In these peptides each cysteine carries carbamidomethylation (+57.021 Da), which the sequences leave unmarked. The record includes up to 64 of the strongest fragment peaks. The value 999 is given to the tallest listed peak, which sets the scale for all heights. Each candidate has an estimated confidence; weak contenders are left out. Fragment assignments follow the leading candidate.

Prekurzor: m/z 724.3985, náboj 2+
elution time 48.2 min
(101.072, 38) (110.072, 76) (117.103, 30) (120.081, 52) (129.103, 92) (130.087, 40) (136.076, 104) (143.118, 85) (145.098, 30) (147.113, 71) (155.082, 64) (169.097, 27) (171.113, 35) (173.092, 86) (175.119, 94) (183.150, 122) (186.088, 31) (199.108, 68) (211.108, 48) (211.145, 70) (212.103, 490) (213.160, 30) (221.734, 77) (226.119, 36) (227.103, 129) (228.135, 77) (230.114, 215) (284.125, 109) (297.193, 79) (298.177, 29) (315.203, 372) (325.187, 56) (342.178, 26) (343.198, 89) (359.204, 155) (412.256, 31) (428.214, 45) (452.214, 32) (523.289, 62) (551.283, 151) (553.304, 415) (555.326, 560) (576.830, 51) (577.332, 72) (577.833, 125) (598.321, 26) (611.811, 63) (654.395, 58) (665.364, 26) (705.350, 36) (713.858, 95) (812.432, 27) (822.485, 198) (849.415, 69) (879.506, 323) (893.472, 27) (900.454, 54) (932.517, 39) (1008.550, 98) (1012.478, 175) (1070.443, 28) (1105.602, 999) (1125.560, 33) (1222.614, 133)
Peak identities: {"int(GL-CO)": 143.118, "a2": 145.098, "b2-H2O": 155.082, "int(PA)": 169.097, "int(GL)": 171.113, "b2": 173.092, "y1": 175.119, "int(LP-CO)": 183.150, "int(PE-CO)": 199.108, "int(LP)": 211.145, "b3-H2O": 212.103, "int(GPA)": 226.119, "int(PE)": 227.103, "b3": 230.114, "int(PEG)": 284.125, "a4": 315.203, "b4-H2O": 325.187, "y3-NH3": 342.178, "b4": 343.198, "y3": 359.204, "int(PEGPA)": 452.214, "b6-H2O": 551.283, "y11 2+": 553.304, "y5": 555.326, "y6": 654.395, "y8": 822.485, "y9": 879.506, "b10": 893.472, "y10": 1008.550, "y11": 1105.602}
Candidate sequences:
* ATGLPEGPAVPVPSR (0.99)
Molecular formula: C64H106N18O20
Precursor error: -0.4 ppm
Explained intensity: 72%
Backbone bonds with an ion: 10 of 14
Protein match: Zinc transporter ZIP11 (SLC39A11, Q8N1S5)
Protein positions: 166-180
Taxon: Homo sapiens
Order taken from the database: A1-T2, P8-A9, P11-V12, P13-S14
Probable co-eluting peptide: VQPIYGGTNEIMK [z=2] - y1 147.113, b2 228.135, y8 849.415, y9 1012.478, y10 1125.560, y11 1222.614

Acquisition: Taxonomy: Homo sapiens. Sample conditions: material: kidney tissue; method: LC-MS/MS, Q Exactive HF. Peptide fragmentation: HCD.